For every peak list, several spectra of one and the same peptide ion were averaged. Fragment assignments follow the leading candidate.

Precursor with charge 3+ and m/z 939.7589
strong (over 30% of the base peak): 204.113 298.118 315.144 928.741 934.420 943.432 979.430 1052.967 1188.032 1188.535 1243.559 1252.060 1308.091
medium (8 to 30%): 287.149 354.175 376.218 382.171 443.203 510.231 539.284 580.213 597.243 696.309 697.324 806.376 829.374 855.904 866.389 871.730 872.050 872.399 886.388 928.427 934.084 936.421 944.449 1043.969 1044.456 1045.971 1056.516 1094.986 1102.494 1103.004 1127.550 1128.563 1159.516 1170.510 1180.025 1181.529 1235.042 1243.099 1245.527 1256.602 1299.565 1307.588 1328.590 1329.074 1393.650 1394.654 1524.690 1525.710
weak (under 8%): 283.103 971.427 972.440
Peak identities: 1188.54: y20(2+) isotope | 298.12: b2-NH3 | 1243.56: y21-NH3(2+) | 315.14: b2 | 1052.97: y17(2+) | 1188.03: y20(2+) | 1252.06: y21(2+) | 1308.09: y22-NH3(2+) isotope | 979.43: y16(2+) | 934.42: precursor-NH3(3+) isotope | 943.43: y7 | 1103.00: y18(2+) isotope | 944.45: y7 isotope | 1044.46: y17-NH3(2+) | 806.38: y6 | 1102.49: y18(2+) | 1394.65: y11 isotope | 1307.59: y22-NH3(2+) | 697.32: y11(2+) | 1056.52: y8 | 1525.71: y12 isotope | 1393.65: y11 | 1159.52: y19(2+) | 855.90: y14(2+) | 443.20: b3 | 376.22: y3 | 1128.56: y9 isotope | 1256.60: y10 | 1127.55: y9 | 696.31: b6-NH3 | 934.08: precursor-NH3(3+) | 597.24: b5-NH3 | 1524.69: y12 | 287.15: a2 | 1043.97: y17-H2O(2+) | 539.28: y4
Suggested sequence: WQQGNVFSC[Carbamidomethyl]SVMHEALHNH[Oxidation]YTQK (confidence 0.95)
Calculated mass: 2816.2548 Da; Explained intensity: 70%; Bond coverage: 16 of 22; Order not fixed by the main ion series: W1-Q2, S8-C9, S10-V11, N18-H19, T21-K23

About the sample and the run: The technique used to fragment the peptides was HCD.